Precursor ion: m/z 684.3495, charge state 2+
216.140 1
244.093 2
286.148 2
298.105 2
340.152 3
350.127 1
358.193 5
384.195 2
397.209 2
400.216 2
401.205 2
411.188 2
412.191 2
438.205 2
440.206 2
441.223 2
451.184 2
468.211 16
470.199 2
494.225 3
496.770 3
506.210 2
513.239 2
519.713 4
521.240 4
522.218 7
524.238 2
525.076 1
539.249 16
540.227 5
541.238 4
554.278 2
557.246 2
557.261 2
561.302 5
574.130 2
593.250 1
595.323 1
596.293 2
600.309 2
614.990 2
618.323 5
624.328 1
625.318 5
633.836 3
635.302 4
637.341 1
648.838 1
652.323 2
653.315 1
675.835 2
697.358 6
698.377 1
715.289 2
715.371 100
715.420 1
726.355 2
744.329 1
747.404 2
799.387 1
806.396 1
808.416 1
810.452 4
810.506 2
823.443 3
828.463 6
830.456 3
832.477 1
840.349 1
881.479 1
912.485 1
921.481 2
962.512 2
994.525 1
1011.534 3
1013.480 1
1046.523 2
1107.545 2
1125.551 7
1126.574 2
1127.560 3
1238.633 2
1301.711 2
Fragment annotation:
* 561.302 = y5
* 618.323 = y6
* 715.371 = y7
* 358.193 = y7(2+)
* 828.463 = y8
* 1125.551 = y11
* 1238.633 = y12
* 540.227 = b5
* 653.315 = b6
* 286.148 = y2-18
* 600.309 = y6-18
* 697.358 = y7-18
* 810.452 = y8-18
* 881.479 = y9-18
* 496.770 = y10-18(2+)
* 1107.545 = y11-18
* 554.278 = y11-18(2+)
* 340.152 = b3-18
* 451.184 = b4-18
* 522.218 = b5-18
* 635.302 = b6-18
* 1046.523 = b11-18
* 625.318 = a6
* 675.835 = precursor-17(2+)
* 298.105 = int(DQ(-nh3)A)
* 411.188 = int(IDQ(-nh3)A)
Possible peptides:
1. EIDQ(-nh3)ALPGASVER: about even, 40%
Neutral mass: 1366.684 Da

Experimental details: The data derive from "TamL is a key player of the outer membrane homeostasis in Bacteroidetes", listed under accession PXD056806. The sample was sourced from Flavobacterium johnsoniae. Conditions of this sample: medium: CYE medium. Proteins were digested with trypsin. Source instrument: timsTOF Pro.